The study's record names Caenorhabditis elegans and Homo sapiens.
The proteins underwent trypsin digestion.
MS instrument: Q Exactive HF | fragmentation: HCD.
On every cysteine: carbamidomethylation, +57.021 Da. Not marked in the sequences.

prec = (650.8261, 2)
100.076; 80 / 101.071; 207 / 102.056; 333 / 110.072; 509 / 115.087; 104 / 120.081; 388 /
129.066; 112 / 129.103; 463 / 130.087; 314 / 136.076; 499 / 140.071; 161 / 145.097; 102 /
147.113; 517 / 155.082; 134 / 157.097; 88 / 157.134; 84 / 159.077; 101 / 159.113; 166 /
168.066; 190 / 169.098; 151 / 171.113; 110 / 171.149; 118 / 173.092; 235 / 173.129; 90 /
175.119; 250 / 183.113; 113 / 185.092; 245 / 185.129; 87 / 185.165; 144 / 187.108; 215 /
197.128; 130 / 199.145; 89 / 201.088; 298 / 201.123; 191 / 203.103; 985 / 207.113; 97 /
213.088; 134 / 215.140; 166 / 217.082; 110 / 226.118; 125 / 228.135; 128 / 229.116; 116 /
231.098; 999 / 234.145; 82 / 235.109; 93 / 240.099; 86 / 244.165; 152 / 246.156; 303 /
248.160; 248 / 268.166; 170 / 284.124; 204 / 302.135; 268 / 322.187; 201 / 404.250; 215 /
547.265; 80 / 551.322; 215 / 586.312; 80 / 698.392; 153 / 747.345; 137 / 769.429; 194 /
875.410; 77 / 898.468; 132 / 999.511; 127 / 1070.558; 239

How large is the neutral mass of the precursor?
1299.638 Da, from (m/z − 1.00728) × 2.

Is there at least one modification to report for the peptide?
No reportable modification.

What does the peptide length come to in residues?
Its length is 12 residues.

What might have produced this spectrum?
1. TEATEAFFGVTK | 0.99

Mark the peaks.
immonium E	102.056
immonium F	120.081
y1-H2O	129.103
y1-NH3	130.087
y1	147.113
a2	203.103
b2-H2O	213.088
b2	231.098
y2	248.160
b3-H2O	284.124
b3	302.135
y4	404.250
y5	551.322
y6	698.392
y7	769.429
y8	898.468
y9	999.511
y10	1070.558